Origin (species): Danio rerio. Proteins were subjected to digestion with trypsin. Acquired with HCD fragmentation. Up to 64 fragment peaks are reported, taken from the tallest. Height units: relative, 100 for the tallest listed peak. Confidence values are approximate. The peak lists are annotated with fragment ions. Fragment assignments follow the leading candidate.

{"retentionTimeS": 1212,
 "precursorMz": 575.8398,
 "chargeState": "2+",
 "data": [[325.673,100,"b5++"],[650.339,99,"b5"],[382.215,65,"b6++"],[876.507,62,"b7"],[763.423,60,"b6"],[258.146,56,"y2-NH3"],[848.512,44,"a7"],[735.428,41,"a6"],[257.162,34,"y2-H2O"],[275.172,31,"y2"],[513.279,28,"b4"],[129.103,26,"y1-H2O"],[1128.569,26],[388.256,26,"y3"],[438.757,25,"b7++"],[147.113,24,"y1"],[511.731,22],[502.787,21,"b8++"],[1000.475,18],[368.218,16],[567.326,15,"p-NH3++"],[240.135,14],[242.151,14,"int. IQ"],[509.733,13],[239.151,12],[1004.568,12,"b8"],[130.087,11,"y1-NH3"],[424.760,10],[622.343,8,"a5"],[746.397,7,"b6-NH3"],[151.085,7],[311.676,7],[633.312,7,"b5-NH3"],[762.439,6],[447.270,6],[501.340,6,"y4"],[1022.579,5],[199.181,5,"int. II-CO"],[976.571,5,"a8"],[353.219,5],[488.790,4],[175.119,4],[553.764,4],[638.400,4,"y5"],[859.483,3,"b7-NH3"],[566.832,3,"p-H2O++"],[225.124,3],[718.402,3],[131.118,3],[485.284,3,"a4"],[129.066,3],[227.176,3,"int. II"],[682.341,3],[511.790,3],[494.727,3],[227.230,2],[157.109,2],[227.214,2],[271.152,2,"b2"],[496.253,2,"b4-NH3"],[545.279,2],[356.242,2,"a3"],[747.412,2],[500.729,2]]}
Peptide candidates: {"RNIEHIIQK": "confident, 99%"}
Modified residues: none; Chemical formula: C50H87N17O14; Monoisotopic mass: 1149.6618 Da; Precursor error: +2.8 ppm; Intensity explained: 80%; Bond coverage: 6 of 8; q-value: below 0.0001; Precursor neutral mass: 1149.665 Da